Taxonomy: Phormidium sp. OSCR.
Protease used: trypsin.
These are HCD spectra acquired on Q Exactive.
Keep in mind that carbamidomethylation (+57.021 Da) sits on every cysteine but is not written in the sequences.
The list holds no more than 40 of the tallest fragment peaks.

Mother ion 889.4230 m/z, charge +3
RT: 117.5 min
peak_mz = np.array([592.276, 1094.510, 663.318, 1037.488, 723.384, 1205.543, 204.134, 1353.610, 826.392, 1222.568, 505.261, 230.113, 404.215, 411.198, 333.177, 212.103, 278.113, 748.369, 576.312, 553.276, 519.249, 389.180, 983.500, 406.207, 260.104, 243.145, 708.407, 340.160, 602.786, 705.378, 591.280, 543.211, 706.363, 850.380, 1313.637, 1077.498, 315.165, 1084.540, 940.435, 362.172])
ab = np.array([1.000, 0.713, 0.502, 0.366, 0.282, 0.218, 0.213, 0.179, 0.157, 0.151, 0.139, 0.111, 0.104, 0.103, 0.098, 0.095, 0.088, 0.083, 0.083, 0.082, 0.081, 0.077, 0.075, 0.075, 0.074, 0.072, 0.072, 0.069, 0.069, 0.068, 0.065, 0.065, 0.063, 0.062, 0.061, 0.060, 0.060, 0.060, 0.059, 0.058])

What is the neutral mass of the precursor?
From (m/z − 1.00728) × 3 we get 2665.247 Da.

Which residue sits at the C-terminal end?
Lysine, K.

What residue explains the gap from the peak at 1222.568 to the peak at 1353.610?
The residue mass of methionine (M) is 131.040, which matches the gap of 131.042.

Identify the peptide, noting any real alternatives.
AVYNKFPYTTQMQGPNYASTAEGK
Match probability: 99%

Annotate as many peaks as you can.
1094.51 y11 | 1037.49 y10 | 723.38 b6 | 1205.54 y12-NH3 | 204.13 y2 | 1353.61 y13 | 826.39 y8 | 1222.57 y12 | 505.26 y5 | 230.11 int(TQ) | 404.22 y4 | 333.18 y3 | 212.10 int(PN) | 278.11 int(YN) | 576.31 b5 | 553.28 int(YNKF) | 519.25 y10²⁺ | 983.50 b8 | 406.21 int(YNK) | 260.10 int(QM) | 243.15 int(NK) | 602.79 y12-H2O²⁺ | 705.38 b6-H2O | 591.28 int(PYTTQ) | 706.36 b6-NH3 | 315.17 y3-H2O | 1084.54 b9 | 940.44 y9 | 362.17 int(PYT)

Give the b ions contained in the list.
b5, b6, b8 and b9.

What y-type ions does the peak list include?
y2, y3, y4, y5, y8, y9, y10, y11, y12 and y13.

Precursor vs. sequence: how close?
Theory gives m/z 889.4234; the error is then -0.4 ppm.

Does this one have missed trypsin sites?
The enzyme failed to cut after K5, giving a count of 1.